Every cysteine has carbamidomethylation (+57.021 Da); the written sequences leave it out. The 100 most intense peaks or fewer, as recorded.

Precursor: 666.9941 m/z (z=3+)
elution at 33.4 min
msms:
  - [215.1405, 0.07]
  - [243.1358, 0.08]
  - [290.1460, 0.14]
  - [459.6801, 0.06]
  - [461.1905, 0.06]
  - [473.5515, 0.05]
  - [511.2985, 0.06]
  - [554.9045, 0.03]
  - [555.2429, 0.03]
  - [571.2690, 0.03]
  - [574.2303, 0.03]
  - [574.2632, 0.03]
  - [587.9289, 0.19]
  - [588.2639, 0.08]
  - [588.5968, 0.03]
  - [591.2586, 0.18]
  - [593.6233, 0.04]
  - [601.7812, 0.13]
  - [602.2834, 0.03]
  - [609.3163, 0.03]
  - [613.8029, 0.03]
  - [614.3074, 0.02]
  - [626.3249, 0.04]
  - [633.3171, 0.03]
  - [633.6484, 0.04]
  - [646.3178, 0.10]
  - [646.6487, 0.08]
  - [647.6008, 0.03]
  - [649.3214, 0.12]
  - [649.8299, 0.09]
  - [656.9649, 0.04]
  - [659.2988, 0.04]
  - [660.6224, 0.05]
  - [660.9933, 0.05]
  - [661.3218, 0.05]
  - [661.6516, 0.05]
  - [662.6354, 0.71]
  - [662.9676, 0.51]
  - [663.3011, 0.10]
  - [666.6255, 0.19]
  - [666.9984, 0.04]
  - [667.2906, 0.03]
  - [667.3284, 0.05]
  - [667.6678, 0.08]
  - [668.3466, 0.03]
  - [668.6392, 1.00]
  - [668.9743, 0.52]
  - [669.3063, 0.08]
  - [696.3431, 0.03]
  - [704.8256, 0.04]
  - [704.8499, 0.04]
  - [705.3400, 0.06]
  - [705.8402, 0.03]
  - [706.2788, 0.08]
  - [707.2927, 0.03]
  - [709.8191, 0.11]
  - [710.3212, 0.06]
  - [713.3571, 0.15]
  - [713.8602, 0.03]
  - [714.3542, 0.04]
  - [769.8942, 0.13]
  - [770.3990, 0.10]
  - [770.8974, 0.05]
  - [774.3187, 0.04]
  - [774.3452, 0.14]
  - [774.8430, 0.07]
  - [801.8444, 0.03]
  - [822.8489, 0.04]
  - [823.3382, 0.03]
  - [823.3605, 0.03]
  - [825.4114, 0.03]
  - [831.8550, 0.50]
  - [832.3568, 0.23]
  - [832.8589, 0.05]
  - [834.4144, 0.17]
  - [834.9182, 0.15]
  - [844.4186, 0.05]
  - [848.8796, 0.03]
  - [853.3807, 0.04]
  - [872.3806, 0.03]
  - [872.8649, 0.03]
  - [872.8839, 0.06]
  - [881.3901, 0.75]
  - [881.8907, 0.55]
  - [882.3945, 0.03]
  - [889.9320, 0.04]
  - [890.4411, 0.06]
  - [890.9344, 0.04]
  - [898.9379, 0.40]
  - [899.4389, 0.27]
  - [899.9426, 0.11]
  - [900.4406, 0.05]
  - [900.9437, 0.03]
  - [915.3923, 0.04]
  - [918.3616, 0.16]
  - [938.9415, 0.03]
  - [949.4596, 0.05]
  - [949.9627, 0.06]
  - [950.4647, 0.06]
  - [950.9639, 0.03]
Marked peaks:
511.2985  y4
626.3249  y5
613.8029  y10++
649.3214  y11++
713.3571  y12++
769.8942  y13++
834.4144  y14++
898.9379  y15++
949.4596  y16++
461.1905  b4
825.4114  y14-H2O++
889.9320  y15-H2O++
660.9933  prec-H2O+++
614.3074  y10++ iso1
661.3218  prec-H2O+++ iso1
661.6516  prec-H2O+++ iso2
713.8602  y12++ iso1
770.3990  y13++ iso1
770.8974  y13++ iso2
834.9182  y14++ iso1
890.4411  y15-H2O++ iso1
899.4389  y15++ iso1
899.9426  y15++ iso2
900.4406  y15++ iso3
949.9627  y16++ iso1
950.4647  y16++ iso2
950.9639  y16++ iso3
Possible sequences:
1. TTEELQAEEDKVN[Deamidated]HINK (weak, 40%)
2. TTEELQAEEDKVN[Deamidated]HLNK (weak, 40%)
These differ only by I and L, which have the same mass.
Precursor neutral mass: 1997.960 Da

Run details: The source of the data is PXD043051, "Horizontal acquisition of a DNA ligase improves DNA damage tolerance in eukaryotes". Source species: Adineta vaga. Recorded for this sample: material: whole animal soluble protein extract. Protein cleavage by trypsin. Spectrometer: timsTOF Pro.